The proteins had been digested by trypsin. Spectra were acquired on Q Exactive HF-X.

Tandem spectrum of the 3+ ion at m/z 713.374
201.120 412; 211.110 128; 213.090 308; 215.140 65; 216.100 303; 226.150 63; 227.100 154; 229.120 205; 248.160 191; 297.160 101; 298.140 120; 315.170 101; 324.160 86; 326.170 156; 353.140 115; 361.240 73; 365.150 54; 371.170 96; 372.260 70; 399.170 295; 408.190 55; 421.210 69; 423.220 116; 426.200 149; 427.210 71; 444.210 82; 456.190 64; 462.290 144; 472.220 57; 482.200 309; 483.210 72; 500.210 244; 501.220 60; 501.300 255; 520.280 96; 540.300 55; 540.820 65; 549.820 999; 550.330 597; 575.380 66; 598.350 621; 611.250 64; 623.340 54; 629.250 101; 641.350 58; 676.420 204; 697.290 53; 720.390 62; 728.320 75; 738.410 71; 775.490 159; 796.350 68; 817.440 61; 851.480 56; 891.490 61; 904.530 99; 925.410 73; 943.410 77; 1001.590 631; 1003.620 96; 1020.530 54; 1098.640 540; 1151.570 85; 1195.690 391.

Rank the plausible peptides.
{"EVSQPDWTPPPEVTLTLTK": "99%"}

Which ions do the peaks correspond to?
* 201.120 = a(2)
* 211.110 = b(2)-18
* 215.140 = internal TL
* 227.100 = internal PE
* 229.120 = b(2)
* 248.160 = y(2)
* 298.140 = b(3)-18
* 326.170 = internal PEV
* 361.240 = y(3)
* 421.210 = internal PPPE
* 423.220 = internal PPEV
* 426.200 = b(4)-18
* 444.210 = b(4)
* 462.290 = y(4)
* 500.210 = internal PDWT
* 501.300 = y(9)^2
* 540.300 = internal PEVTL
* 540.820 = y(10)-18^2
* 549.820 = y(10)^2
* 575.380 = y(5)
* 598.350 = y(11)^2
* 641.350 = internal PEVTLT
* 676.420 = y(6)
* 775.490 = y(7)
* 904.530 = y(8)
* 925.410 = b(8)-18
* 943.410 = b(8)
* 1001.590 = y(9)
* 1098.640 = y(10)
* 1195.690 = y(11)

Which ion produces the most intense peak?
The ion y(10)^2 gives the peak at m/z 549.820; it corresponds to the last 10 residues (PPEVTLTLTK), charge 2+.

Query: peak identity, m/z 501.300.
The peak at m/z 501.300 belongs to y(9)^2, i.e. the last 9 residues (PEVTLTLTK), charge 2+.

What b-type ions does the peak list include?
b2, b4 and b8.